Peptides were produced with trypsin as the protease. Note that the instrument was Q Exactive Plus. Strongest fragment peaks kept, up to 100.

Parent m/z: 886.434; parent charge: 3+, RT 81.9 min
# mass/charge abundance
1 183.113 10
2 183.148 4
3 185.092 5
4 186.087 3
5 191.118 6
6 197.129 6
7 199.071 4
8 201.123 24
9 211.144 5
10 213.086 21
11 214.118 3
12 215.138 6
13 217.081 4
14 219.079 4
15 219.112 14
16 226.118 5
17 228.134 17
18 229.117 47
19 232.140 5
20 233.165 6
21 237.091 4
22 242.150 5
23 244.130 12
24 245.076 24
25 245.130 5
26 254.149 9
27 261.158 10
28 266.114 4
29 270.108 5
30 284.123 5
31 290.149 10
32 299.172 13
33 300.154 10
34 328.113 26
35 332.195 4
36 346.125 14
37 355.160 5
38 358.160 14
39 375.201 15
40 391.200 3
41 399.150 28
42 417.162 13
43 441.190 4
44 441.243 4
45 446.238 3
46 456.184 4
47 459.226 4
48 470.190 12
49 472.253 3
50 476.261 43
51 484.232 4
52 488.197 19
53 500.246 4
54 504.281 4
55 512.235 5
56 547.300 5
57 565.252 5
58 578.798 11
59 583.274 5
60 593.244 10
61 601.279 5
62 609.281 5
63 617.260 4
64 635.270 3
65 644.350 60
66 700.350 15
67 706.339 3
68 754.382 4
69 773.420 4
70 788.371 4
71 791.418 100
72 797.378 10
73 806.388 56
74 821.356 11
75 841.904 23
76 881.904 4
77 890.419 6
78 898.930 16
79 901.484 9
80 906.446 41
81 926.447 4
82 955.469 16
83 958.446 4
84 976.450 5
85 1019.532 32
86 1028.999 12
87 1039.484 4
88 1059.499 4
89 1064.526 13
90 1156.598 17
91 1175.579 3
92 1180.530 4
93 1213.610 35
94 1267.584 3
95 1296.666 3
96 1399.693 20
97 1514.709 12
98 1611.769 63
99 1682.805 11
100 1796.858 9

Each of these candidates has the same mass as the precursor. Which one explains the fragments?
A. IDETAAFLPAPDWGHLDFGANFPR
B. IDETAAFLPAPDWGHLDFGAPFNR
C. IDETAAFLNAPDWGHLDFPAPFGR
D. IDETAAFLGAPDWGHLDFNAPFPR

Answer: C
How many b and y ions does each candidate match? 8 for A, 8 for B, 25 for C and 9 for D.

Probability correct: 0.99
Annotated peaks:
791.418: y7
1611.769: y14
644.350: y6
806.388: y14²⁺
229.117: b2
476.261: y4
906.446: y8
1213.610: y11
1019.532: y9
328.113: DET-H2O internal
245.076: DE internal
201.123: a2
841.904: y15²⁺
213.086: PD internal
1399.693: y12
1156.598: y10
228.134: LN internal
898.930: y16²⁺
955.469: y17²⁺
375.201: FLN internal
700.350: y12²⁺
358.160: b3
219.112: AF internal
346.125: DET internal
417.162: DETA internal
1064.526: y19²⁺
299.172: LNA internal
244.130: TAA internal
1028.999: y18²⁺
1514.709: y13
578.798: y10²⁺
1682.805: y15
290.149: AAF internal
797.378: y14-H2O²⁺
593.244: PDWGH internal
261.158: FL internal
1796.858: y16
191.118: AF-CO internal
233.165: FL-CO internal
890.419: y16-NH3²⁺
547.300: y5
284.123: APD internal
232.140: y2
601.279: b6
583.274: b6-H2O
512.235: b5-H2O
245.130: FP internal
185.092: PD-CO internal
226.118: TAA-H2O internal
958.446: b9-NH3
332.195: AFL internal
441.190: b4-H2O
456.184: PDWG internal
217.081: DE-CO internal
186.087: NA internal
391.200: TAAF internal
446.238: AFLN internal